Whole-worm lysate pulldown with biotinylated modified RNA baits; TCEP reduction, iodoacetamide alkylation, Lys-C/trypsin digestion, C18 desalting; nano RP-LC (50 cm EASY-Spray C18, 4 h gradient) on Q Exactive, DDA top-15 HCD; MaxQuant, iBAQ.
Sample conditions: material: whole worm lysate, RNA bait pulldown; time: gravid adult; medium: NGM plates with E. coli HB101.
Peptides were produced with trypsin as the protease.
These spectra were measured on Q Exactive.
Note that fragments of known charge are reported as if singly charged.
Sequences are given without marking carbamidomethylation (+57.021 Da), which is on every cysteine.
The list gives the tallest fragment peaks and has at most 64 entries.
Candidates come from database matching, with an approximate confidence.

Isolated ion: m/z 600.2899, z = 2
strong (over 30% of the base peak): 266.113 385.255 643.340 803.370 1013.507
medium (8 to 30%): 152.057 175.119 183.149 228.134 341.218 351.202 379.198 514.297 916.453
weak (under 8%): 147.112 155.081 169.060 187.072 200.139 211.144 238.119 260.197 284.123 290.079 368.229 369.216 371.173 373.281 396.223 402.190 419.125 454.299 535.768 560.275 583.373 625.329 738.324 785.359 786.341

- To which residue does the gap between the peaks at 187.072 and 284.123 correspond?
  A gap of 97.051 fits proline (P), residue mass 97.053.

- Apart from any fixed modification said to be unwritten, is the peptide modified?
  No, there is none to report.

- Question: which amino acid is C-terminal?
  Arginine, written R.

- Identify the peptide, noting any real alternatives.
  EGPLCEEPIR (very strong)

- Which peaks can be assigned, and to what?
  155.081 is internal-GP | 169.060 is b2-H2O | 175.119 is y1 | 183.149 is internal-PL-CO | 187.072 is b2 | 211.144 is internal-PL | 266.113 is b3-H2O | 284.123 is b3 | 290.079 is internal-CE | 368.229 is y3-NH3 | 371.173 is internal-PLC | 379.198 is b4-H2O | 385.255 is y3 | 402.190 is y6^2 | 419.125 is internal-CEE | 514.297 is y4 | 535.768 is y9^2 | 625.329 is y5-H2O | 643.340 is y5 | 785.359 is y6-H2O | 786.341 is y6-NH3 | 803.370 is y6 | 916.453 is y7 | 1013.507 is y8